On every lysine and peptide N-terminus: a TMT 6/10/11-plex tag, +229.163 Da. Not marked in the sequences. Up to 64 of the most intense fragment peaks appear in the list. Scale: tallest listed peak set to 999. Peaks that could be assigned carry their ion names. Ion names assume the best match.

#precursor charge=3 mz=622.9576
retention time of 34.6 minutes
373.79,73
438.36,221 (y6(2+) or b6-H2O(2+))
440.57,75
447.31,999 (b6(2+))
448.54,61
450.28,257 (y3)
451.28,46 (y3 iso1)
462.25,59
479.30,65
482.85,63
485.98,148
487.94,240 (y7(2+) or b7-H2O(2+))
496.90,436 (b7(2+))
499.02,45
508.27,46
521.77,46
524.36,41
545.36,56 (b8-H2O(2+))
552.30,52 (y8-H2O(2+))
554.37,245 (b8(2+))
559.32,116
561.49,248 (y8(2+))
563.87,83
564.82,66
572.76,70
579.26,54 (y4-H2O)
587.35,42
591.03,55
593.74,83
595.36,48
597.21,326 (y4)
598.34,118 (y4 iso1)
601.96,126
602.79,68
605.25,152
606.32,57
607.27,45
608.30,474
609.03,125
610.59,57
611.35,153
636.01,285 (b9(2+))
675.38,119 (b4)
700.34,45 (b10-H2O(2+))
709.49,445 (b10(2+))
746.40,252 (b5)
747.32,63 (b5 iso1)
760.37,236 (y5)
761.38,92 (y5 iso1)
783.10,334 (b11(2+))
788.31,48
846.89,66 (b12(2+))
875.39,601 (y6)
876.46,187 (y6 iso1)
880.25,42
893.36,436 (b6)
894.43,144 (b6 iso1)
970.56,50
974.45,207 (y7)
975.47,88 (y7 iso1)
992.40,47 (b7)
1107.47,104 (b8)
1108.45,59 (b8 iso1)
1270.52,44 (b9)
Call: SQDDAM(ox)VDYFFQR (99%)
Error: +2.8 ppm | Intensity explained: 73% | Backbone bonds with an ion: 9 of 12 | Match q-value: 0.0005 | Protein match: Pumilio homolog 1 (PUM1, Q14671) | Organism: Homo sapiens | Neutral mass: 1865.851 Da

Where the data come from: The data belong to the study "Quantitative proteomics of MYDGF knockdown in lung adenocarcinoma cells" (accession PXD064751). Sample organism: Homo sapiens. Protein in TEABC, TCEP reduction, MMTS alkylation, trypsin digestion, TMT 6-plex labelling and pooling; SCX fractionation then nano reversed-phase C18 LC-MS/MS on an Orbitrap Fusion Lumos. The digest was prepared with trypsin. The fragmentation method was CID, and the measurements were made on Orbitrap Fusion Lumos. Fragment tolerance: 0.5 m/z.